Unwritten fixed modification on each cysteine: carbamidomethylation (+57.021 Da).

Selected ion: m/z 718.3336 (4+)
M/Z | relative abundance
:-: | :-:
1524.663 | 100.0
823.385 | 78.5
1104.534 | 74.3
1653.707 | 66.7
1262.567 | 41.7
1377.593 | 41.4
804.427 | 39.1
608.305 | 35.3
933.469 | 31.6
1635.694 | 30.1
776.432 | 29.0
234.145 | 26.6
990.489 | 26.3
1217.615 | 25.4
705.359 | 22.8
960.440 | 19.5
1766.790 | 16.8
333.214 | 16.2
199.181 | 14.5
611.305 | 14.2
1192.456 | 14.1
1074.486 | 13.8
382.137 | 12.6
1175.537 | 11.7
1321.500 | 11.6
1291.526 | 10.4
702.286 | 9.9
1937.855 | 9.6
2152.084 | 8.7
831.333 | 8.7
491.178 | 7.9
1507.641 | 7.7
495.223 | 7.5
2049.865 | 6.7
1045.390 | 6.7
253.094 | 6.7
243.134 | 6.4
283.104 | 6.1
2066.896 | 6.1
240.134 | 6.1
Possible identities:
1. LIEHDPVEGNLEFDSTNHPDYDVSK, 0.99
Modifications: none
Theoretical neutral mass: 2869.3042 Da
Matched intensity: 91%
Backbone bonds with an ion: 17 of 24
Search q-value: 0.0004
Species: Saccharomyces cerevisiae
Peak annotations: a2 = 199.18, y2 = 234.15, internal IE = 243.13, internal HD = 253.09, y3 = 333.21, internal EHD = 382.14, internal PDYD = 491.18, internal IEHD = 495.22, b5 = 608.31, y5 = 611.31, b6 = 705.36, a7 = 776.43, b7 = 804.43, y7 = 823.39, b8 = 933.47, y8 = 960.44, b9 = 990.49, y9 = 1074.49, b10 = 1104.53, y10 = 1175.54, b11 = 1217.62, y11 = 1262.57, y12 = 1377.59, y13-NH3 = 1507.64, y13 = 1524.66, y14-H2O = 1635.69, y14 = 1653.71, y15 = 1766.79, y17 = 1937.86, y18-NH3 = 2049.87, y18 = 2066.90

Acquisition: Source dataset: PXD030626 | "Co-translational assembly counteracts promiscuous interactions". Sample: Saccharomyces cerevisiae. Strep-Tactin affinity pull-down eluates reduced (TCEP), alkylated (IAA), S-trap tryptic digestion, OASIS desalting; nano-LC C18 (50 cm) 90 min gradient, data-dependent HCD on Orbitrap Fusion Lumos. Experimental condition: material: affinity pull-down eluate. The digestion used trypsin. Recorded on Orbitrap Fusion Lumos. The software merged each recognised isotope cluster into one peak at charge 1.